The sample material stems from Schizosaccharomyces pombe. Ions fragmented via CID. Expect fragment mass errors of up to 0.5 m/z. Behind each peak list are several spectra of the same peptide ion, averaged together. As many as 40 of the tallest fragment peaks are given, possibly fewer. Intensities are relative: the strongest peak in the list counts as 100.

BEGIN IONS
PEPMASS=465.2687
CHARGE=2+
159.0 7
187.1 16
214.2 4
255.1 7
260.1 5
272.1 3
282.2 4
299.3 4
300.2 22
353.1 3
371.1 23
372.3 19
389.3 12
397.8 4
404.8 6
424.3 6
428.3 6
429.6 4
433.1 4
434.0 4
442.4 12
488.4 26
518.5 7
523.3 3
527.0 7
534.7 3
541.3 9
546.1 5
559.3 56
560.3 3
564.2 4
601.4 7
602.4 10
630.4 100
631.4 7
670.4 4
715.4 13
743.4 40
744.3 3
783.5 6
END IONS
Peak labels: {"y2": 260.1, "y3": 389.3, "y4": 488.4, "y5": 559.3, "y6": 630.4, "y7": 743.4, "b2": 187.1, "b3": 300.2, "b4": 371.1, "b5": 442.4, "b6": 541.3, "b7": 670.4, "b8": 783.5, "b3-H2O": 282.2, "b4-H2O": 353.1, "b5-H2O": 424.3, "b6-H2O": 523.3, "a2": 159.0, "a3": 272.1, "y5 iso1": 560.3, "y6 iso1": 631.4, "y7 iso1": 744.3}
Possible identities:
  DALAAVELK: 99%
Modified residues: none | Chemical formula: C41H72N10O14 | Monoisotopic mass: 928.5229 Da | Protein's organism: Schizosaccharomyces pombe